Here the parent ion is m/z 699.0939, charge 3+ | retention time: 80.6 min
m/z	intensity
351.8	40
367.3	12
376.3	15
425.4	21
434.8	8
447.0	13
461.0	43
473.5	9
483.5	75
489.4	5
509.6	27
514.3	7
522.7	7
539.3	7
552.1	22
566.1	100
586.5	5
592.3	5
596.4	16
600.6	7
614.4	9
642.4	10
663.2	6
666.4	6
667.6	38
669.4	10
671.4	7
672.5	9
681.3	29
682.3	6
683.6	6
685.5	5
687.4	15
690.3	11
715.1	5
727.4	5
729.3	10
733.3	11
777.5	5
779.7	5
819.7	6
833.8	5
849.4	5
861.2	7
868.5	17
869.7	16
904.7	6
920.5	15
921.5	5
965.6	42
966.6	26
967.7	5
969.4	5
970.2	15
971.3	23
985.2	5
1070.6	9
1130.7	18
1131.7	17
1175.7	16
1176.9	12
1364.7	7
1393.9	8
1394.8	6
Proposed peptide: (+229.16)-K(+229.16)DFAPLPPEVLAALR (prob. 0.99)
Modified residues: a TMT 6/10/11-plex tag on the N-terminus and a TMT 6/10/11-plex tag on K1 | Elemental formula: C93[13C]8H165N21[15N]2O24 | Explained intensity: 55% | Backbone bonds with an ion: 9 of 14 | Protein match: Origin recognition complex subunit 1 (Orc1, Q9Z1N2) | Protein positions: 162-176 | Protein's organism: Mus musculus | Precursor neutral mass: 2094.260 Da | Stretches of unproven order: K1-D2, V10-A13, L14-R15
Explained peaks:
b6 2+ 566.1
y9 2+ 483.5
b4 2+ 461.0
y9 965.6
b2 2+ 351.8
b5 2+ 509.6
y9 iso1 966.6
b3 2+ 425.4
b6 1130.7
y8 868.5
y11 1175.7
b4 920.5
y11 iso1 1176.9
y6 642.4
b7 2+ 614.4
y13 1393.9
y8 2+ 434.8
y13 iso1 1394.8
b13 2+ 904.7
b8 2+ 663.2
b9 2+ 727.4
b4 iso1 921.5
b2-NH3 685.5
b3 849.4

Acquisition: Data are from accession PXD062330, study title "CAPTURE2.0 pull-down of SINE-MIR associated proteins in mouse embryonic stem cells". The sample analysed here came from Mus musculus. Recorded for this sample: strain: embryonic stem cells; material: cells; extract: CAPTURE2.0 biotin pull-down (biotinylated dCas9 with MIR-targeting sgRNAs). The digest was prepared with trypsin. MS2 spectra: CID, acquired on Orbitrap Eclipse. Fragment tolerance: 0.5 m/z.